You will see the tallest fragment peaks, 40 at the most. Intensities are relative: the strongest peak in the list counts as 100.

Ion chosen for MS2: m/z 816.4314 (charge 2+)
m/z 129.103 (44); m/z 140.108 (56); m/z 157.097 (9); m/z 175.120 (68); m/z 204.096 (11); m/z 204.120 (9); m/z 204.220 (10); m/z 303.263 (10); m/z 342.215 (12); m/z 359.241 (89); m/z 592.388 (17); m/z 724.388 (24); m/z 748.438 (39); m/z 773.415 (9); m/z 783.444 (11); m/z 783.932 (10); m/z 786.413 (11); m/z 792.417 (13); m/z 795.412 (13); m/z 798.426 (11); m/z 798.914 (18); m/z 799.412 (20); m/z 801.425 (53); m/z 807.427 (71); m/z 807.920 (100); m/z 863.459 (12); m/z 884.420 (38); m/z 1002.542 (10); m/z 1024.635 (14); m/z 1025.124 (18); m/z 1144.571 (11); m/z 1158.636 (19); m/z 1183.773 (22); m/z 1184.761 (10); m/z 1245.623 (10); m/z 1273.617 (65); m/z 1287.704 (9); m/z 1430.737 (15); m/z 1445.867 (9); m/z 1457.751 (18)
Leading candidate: SPGSQGVRDFIEK(+56.03)R (prob. 40%)
Observed mass: 1630.848 Da
Annotation: y1 (175.12), y2 (359.24), y5 (748.44), y6 (863.46), y12^2 (724.39), b9 (884.42), b11 (1144.57), b12 (1273.62), b13 (1457.75), y2-17 (342.22), y7-17 (1002.54), y9-17 (1158.64), y12-17 (1430.74), a2 (157.10), a12 (1245.62), parent-18^2 (807.43), parent-17^2 (807.92)

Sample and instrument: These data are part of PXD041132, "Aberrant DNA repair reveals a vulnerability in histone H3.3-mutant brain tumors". Sample source (organism): Homo sapiens. The enzyme used for digestion was trypsin. The instrument in this experiment was Q Exactive HF; ions were fragmented by HCD.